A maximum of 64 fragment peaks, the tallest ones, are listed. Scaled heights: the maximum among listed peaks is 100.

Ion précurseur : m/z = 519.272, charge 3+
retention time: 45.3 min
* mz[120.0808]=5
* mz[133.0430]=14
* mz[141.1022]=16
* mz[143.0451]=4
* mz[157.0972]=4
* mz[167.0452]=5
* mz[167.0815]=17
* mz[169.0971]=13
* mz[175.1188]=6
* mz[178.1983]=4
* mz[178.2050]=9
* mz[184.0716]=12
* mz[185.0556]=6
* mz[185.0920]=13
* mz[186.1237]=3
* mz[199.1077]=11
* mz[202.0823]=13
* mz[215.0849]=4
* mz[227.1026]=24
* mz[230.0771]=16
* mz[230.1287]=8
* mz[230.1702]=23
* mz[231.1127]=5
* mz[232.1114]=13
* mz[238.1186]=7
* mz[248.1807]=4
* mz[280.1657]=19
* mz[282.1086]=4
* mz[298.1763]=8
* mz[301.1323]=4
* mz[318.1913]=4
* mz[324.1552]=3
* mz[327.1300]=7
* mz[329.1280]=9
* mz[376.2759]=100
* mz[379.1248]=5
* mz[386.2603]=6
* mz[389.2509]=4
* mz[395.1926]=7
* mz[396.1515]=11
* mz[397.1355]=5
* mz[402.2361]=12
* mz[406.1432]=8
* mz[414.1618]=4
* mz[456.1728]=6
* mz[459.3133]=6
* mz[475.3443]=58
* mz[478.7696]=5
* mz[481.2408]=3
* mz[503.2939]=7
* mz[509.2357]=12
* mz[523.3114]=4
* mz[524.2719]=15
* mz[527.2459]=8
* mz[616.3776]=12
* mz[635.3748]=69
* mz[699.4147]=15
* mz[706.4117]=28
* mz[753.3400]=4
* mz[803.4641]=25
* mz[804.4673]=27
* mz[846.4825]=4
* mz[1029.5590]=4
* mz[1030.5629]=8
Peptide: NDPSLPEPAC[+57.0215]VK[+229.1629]
Confidence: near certain
Modifications: carbamidomethylation on C10 and a TMT 6/10/11-plex tag on K12 | Formula: C64[13C]4H111N16[15N]O22S | Protein: Asparagine--tRNA ligase, cytoplasmic (Nars1, Q8BP47) | Residues: 116-127 | Protein's organism: Mus musculus | Observed mass: 1554.794 Da | Residues whose order the peaks leave open: N1-D2, P6-E7
Explained peaks: 376.2759 (y1 +K[+229.1629]) | 475.3443 (y2 +V) | 635.3748 (y3 +C[+57.0215]) | 318.1913 (y3^2+) | 706.4117 (y4 +A) | 803.4641 (y5 +P) | 402.2361 (y5^2+) | 1029.5590 (y7 +PE) | 230.0771 (b2 +ND) | 327.1300 (b3 +P) | 414.1618 (b4 +S) | 527.2459 (b5 +L) | 753.3400 (b7 +PE) | 396.1515 (b4-H2O) | 397.1355 (b4-NH3) | 509.2357 (b5-H2O) | 202.0823 (a2) | 141.1022 (internal PA-CO) | 157.0972 (internal PS-CO) | 167.0815 (internal PS-H2O) | 169.0971 (internal PA) | 185.0920 (internal PS) | 199.1077 (internal PE-CO) | 227.1026 (internal PE) | 280.1657 (internal PSL-H2O) | 298.1763 (internal PSL) | 324.1552 (internal PEP) | 329.1280 (internal PAC[+57.0215]) | 395.1926 (internal PEPA) | 524.2719 (internal PSLPE) | 133.0430 (imm. C(cam)) | 230.1702 (intact tag)

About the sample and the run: The sample was sourced from Mus musculus. Sample details: run type: fraction series; material: liver; genotype: Hlcs floxed; time: 24 h fasted; tmt mix: eGFP-injected control and iCre-injected Hlcs liver knockout; fraction: 8. Protease: trypsin. Run on Orbitrap Fusion Lumos, fragmented with HCD.